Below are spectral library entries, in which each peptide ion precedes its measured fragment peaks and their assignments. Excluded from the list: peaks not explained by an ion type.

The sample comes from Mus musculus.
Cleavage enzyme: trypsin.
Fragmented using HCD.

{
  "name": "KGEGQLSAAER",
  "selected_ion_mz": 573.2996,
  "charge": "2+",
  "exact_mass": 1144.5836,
  "x": [84.081,86.097,112.087,169.098,175.119,186.124,315.169,515.254,533.268,564.296,564.789,646.355,831.431,960.473,1017.496],
  "abundance": [100,31,9,18,65,13,14,10,36,38,70,36,41,18,48],
  "ion": ["immonium K-17","immonium L/I","immonium R-17","b2-17","y1","b2","b3","y5-18","y5","precursor-18^2","precursor-17^2","y6","y8","y9","y10"]
}
P(correct): 99%

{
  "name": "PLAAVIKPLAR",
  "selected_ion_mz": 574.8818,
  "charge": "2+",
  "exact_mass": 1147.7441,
  "x": [84.081,86.097,175.119,183.149,211.144,242.150,282.181,284.186,353.219,434.292,452.287,456.293,469.811,526.353,584.389,697.470,796.543,867.579,938.616],
  "abundance": [27,99,52,100,59,15,52,23,48,13,20,32,43,24,29,54,30,23,42],
  "ion": ["immonium K-17","immonium L/I","y1","a2","b2","AAV internal","b3","y5-17^2","b4","y8^2","b5","y4","y9^2","y10^2","y5","y6","y7","y8","y9"]
}
P(correct): 99%

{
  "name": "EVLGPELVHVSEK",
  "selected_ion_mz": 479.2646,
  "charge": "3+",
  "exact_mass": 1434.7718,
  "x": [102.055,110.071,129.102,130.086,147.113,201.123,211.108,229.118,284.125,363.187,397.208,462.256,519.285,547.794,599.314,698.383,811.467,940.512],
  "abundance": [16,39,53,30,52,100,17,29,33,31,15,21,77,77,41,38,35,24],
  "ion": ["a1","immonium H","y1-18","y1-17","y1","a2","b2-18","b2","GPE internal","y3","LGPE internal","y4","y9^2","y10^2","y5","y6","y7","y8"]
}
P(correct): 99%